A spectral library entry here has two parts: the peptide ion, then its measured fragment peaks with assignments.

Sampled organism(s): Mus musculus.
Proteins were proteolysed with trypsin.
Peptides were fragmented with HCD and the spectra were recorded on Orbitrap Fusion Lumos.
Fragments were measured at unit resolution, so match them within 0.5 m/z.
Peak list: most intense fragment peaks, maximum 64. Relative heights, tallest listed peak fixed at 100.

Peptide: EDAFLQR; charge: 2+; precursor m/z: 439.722
102.12 13 a1
110.10 10
115.15 5
120.15 100 Imm-F
121.12 8
129.10 11
130.11 8
136.12 50
143.12 5
147.10 10
159.12 6
167.07 5
169.14 15
173.17 9
175.17 38 y1
177.13 6
181.13 10
183.20 9
187.17 5
191.18 10
199.17 14
201.16 6
211.17 6
217.18 14 a2
227.08 13 b2-H2O
233.23 9
235.20 6
242.17 6
245.14 13 b2
249.21 22
252.12 9
260.25 6
269.21 6
270.23 5
272.15 5
286.17 17 y2-NH3
298.13 7 b3-H2O
303.19 36 y2
304.16 5
316.14 5 b3
371.19 5
381.20 5
388.26 7
399.18 13 y3-NH3
403.30 5
404.30 7
405.24 5
416.29 73 y3
417.26 23 y3 M+1
487.31 15
488.25 5
518.25 7
546.28 6 y4-NH3
563.32 42 y4
564.31 11 y4 M+1
602.33 36
603.23 12
617.32 7 y5-NH3
633.28 10
634.32 34 y5
635.30 12 y5 M+1
715.41 11
749.35 8 y6
764.34 5
ID confidence: almost certain

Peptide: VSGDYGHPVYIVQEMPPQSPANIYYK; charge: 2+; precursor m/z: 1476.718
168.00 14
204.15 23
274.20 9
283.19 18
310.16 16 y2
323.20 10
360.24 10
366.17 10
368.21 9
396.23 11
410.26 23
473.24 37 y3
474.22 11 y3 M+1
559.27 9
572.35 8
578.27 11
617.29 14
688.30 66 a7
689.28 20
692.35 23
693.37 9
700.38 20 y5
716.31 81 b7
717.31 31 b7 M+1
805.45 27
806.40 12
813.40 13 b8
829.43 16
830.50 10
868.47 45 y7
869.43 18 y7 M+1
884.40 16 a9
912.45 30 b9
913.46 11 b9 M+1
955.50 22 y8
956.48 11 y8 M+1
960.47 11
968.47 11
1047.52 10 a10
1075.49 35 b10
1076.50 22 b10 M+1
1160.64 9 a11
1180.62 20 y10
1181.65 8 y10 M+1
1188.60 34 b11
1189.66 23 b11 M+1
1259.60 12 a12 or y11-H2O
1260.62 13 y11-NH3
1277.71 100 y11
1278.71 67 y11 M+1
1279.73 10
1287.69 22 b12
1288.67 14 b12 M+1
1408.75 13 y12
1409.73 9 y12 M+1
1415.73 11 b13
1416.70 9 b13 M+1
1544.82 28 b14
1545.81 24 b14 M+1
1647.81 8 y14-H2O or a15
1648.82 12 y14-NH3
1675.85 39 b15
1676.87 36 b15 M+1
1677.91 10
ID confidence: almost certain

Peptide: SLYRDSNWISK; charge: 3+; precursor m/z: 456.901
126.10 42
127.06 5
128.12 5
129.14 26 y1-H2O
130.11 20
135.03 8
136.14 13 Imm-Y
143.12 4
147.14 19 y1
159.10 22 Imm-W
172.55 6
173.17 100 a2
174.12 8
183.17 5 b2-H2O
187.16 4
199.14 7
201.15 14 b2
204.19 13
216.16 9 y2-H2O
227.14 4
234.21 36 y2
235.21 4
244.16 16
272.20 7
305.23 15
306.19 4
322.24 4
347.27 8 y3
380.03 5
389.39 6
397.79 12
403.24 7
408.17 8
418.36 4
439.11 4
445.82 4
473.30 4
495.18 8
503.21 7
505.32 23
506.29 6
533.34 7 y4
539.30 5
567.35 4
576.45 12
584.98 40 y9++
585.88 8
636.29 16
637.25 6
641.63 4 y10++
742.27 22
743.29 10
778.47 8
794.37 9
795.37 5
806.48 4
822.36 25
823.33 11
836.39 8 b7
907.46 12
908.53 8
935.44 13
936.44 10
1022.47 6 b8
ID confidence: almost certain